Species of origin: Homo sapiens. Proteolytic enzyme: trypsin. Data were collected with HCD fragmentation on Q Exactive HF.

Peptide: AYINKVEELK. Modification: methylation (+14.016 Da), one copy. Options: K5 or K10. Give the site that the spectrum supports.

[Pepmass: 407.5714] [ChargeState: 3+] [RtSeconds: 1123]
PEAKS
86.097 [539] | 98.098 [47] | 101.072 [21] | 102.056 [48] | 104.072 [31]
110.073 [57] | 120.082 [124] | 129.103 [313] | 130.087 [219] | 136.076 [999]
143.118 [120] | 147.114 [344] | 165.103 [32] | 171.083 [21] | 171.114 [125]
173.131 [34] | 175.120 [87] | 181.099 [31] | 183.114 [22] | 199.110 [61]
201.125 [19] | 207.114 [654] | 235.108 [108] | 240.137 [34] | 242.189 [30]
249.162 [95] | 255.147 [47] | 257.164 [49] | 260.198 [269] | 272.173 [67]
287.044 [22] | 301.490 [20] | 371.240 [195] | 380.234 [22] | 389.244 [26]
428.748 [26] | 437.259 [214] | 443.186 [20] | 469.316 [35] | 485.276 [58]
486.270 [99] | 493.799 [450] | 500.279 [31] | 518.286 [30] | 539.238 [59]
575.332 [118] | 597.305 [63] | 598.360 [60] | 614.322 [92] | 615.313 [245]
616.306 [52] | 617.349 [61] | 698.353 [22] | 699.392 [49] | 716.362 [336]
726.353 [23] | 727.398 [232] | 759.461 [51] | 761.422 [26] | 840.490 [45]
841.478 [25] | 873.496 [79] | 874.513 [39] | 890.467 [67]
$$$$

K5 carries the modification: AYINK[+14.0157]VEELK. The ion evidence from y1 at 147.114, y2 at 260.198 and y5 at 617.349 matches a modified K5 and not a modification on K10.

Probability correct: 0.90
Fragment annotation:
| m/z | ion |
|---|---|
| 86.097 | immonium L/I |
| 102.056 | immonium E |
| 129.103 | y1-H2O |
| 130.087 | y1-NH3 |
| 136.076 | immonium Y |
| 147.114 | y1 |
| 207.114 | a2 |
| 235.108 | b2 |
| 242.189 | y2-H2O |
| 257.164 | NK[+14.0157] internal |
| 260.198 | y2 |
| 380.234 | y6 2+ |
| 389.244 | y3 |
| 428.748 | y7-NH3 2+ |
| 437.259 | y7 2+ |
| 469.316 | INK[+14.0157]V internal |
| 485.276 | y8-NH3 2+ |
| 493.799 | y8 2+ |
| 500.279 | y4-H2O |
| 518.286 | y4 |
| 575.332 | y9 2+ |
| 617.349 | y5 |
| 759.461 | y6 |
| 873.496 | y7 |